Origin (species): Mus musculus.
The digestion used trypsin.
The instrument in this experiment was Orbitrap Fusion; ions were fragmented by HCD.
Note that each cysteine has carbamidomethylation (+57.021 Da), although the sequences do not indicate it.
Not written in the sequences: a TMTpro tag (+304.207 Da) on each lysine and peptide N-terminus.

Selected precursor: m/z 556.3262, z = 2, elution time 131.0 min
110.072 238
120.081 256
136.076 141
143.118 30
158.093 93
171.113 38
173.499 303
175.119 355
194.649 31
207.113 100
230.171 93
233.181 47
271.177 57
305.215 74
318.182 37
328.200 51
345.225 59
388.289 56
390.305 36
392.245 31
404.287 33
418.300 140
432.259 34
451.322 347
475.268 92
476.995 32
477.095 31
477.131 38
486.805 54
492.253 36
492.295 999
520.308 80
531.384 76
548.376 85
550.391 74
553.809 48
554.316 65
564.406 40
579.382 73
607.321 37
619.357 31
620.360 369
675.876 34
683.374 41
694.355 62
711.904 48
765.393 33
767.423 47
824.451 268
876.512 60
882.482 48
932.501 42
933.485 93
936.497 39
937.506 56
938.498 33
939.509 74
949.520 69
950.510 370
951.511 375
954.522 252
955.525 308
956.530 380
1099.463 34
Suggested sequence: LSDFGIR (confidence 0.99)
PTMs: only the fixed ones | Elemental formula: C44[13C]7H83N11[15N]2O14 | Precursor mass error: +1.8 ppm | Bonds covered: 6 of 6 | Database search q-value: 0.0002 | Organism: Mus musculus | Stretches of unproven order: none
Ions assigned: 120.08 is immonium F; 158.09 is y1-NH3; 175.12 is y1; 271.18 is y2-NH3; 305.22 is whole tag; 318.18 is int. FGI; 328.20 is y3-NH3; 345.23 is y3; 390.31 is a1; 418.30 is b1; 475.27 is y4-NH3; 492.30 is y4; 607.32 is y5; 620.36 is b3; 694.36 is y6; 767.42 is b4; 824.45 is b5